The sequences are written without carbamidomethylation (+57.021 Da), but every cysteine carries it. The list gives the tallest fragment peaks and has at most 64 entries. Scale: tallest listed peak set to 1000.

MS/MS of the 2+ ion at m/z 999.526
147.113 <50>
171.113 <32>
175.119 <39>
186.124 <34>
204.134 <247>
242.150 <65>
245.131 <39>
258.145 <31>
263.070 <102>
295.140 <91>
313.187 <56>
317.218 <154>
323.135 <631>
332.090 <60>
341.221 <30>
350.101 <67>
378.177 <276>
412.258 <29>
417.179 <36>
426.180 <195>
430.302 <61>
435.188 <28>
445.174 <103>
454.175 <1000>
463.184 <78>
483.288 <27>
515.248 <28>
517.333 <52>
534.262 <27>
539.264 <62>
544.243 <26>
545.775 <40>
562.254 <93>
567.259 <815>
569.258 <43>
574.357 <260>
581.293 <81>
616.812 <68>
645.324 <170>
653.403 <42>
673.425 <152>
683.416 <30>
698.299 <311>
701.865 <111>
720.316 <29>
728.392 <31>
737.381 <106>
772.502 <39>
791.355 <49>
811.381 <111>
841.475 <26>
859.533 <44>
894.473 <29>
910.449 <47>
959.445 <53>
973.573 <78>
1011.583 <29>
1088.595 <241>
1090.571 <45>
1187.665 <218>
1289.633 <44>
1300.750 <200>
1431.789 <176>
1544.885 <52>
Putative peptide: [Gln->pyro-Glu]-QPGGMLMLVDNSVVGSIIGK
Confidence: very high
PTMs: cyclisation to pyroglutamate on the N-terminus
Intensity explained: 71%
Cleavages seen: 15 of 19
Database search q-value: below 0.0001
From protein: K Homology domain-containing protein (Esi_0037_0044, D8LLL1)
Species: Ectocarpus siliculosus
Measured neutral mass: 1997.037 Da
Residues the ladder does not order: Q1-G4, S12-V13
Interpreted peaks:
147.113 <50> y1
171.113 <32> IG internal
175.119 <39> unassigned
186.124 <34> y2-H2O
204.134 <247> y2
242.150 <65> unassigned
245.131 <39> ML internal
258.145 <31> GSI internal
263.070 <102> unassigned
295.140 <91> a4
313.187 <56> unassigned
317.218 <154> y3
323.135 <631> b4
332.090 <60> unassigned
341.221 <30> unassigned
350.101 <67> unassigned
378.177 <276> unassigned
412.258 <29> unassigned
417.179 <36> unassigned
426.180 <195> a5
430.302 <61> y4
435.188 <28> unassigned
445.174 <103> unassigned
454.175 <1000> b5
463.184 <78> unassigned
483.288 <27> unassigned
515.248 <28> unassigned
517.333 <52> y5
534.262 <27> unassigned
539.264 <62> a6
544.243 <26> unassigned
545.775 <40> unassigned
562.254 <93> unassigned
567.259 <815> b6
569.258 <43> unassigned
574.357 <260> y6
581.293 <81> unassigned
616.812 <68> unassigned
645.324 <170> unassigned
653.403 <42> unassigned
673.425 <152> y7
683.416 <30> unassigned
698.299 <311> b7
701.865 <111> unassigned
720.316 <29> unassigned
728.392 <31> unassigned
737.381 <106> unassigned
772.502 <39> unassigned
791.355 <49> unassigned
811.381 <111> b8
841.475 <26> unassigned
859.533 <44> y9
894.473 <29> unassigned
910.449 <47> b9
959.445 <53> unassigned
973.573 <78> y10
1011.583 <29> unassigned
1088.595 <241> y11
1090.571 <45> unassigned
1187.665 <218> y12
1289.633 <44> unassigned
1300.750 <200> y13
1431.789 <176> y14
1544.885 <52> y15

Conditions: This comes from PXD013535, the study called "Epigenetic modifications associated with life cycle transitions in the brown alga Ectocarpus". This sample is of Ectocarpus siliculosus origin. Experimental condition: strain: Ec32; material: histones from isolated nuclei; extract: acid-extracted histones, SDS-PAGE gel band, protease digest. Proteins were subjected to digestion with trypsin. The mass spectrometer used was Q Exactive HF-X, with HCD as the fragmentation method.